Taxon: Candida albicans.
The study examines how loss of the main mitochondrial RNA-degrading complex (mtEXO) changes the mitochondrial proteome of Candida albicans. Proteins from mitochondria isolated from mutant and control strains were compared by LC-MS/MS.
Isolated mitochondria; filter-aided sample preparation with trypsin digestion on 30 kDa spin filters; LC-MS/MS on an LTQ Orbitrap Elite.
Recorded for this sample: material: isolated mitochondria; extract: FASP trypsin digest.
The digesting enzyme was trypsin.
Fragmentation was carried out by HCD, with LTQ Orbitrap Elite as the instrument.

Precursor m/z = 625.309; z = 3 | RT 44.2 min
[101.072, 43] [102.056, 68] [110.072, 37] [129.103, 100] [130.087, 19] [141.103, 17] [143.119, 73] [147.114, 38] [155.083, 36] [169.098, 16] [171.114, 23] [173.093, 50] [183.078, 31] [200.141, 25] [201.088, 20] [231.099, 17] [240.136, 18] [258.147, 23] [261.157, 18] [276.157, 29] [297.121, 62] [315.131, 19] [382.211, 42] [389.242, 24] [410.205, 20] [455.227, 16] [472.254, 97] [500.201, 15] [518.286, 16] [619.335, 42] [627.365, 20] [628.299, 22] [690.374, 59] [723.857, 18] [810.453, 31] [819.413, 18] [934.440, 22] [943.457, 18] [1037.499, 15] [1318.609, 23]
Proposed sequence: EANIKPATDDEATEIEK
Confidence: 0.99
Other contenders: none close
Modifications: none | Chemical formula: C78H128N20O33 | Calculated monoisotopic mass: 1872.8953 Da | Intensity explained: 60% | Order not shown by the fragments: E1-A2, P6-D9
Peak identities: 129.103 -> y1-H2O, 102.056 -> a1, 297.121 -> b3-H2O, 690.374 -> y6, 173.093 -> a2, 619.335 -> y5, 147.114 -> y1, 183.078 -> b2-H2O, 276.157 -> y2, 389.242 -> y3, 1318.609 -> y12, 258.147 -> y2-H2O, 934.440 -> y8, 628.299 -> b12++, 201.088 -> b2, 130.087 -> y1-NH3, 315.131 -> b3, 819.413 -> y7, 723.857 -> y13++, 231.099 -> internal TE, 141.103 -> internal PA-CO, 518.286 -> y4, 169.098 -> internal PA, 500.201 -> internal PATDD, 1037.499 -> b10-H2O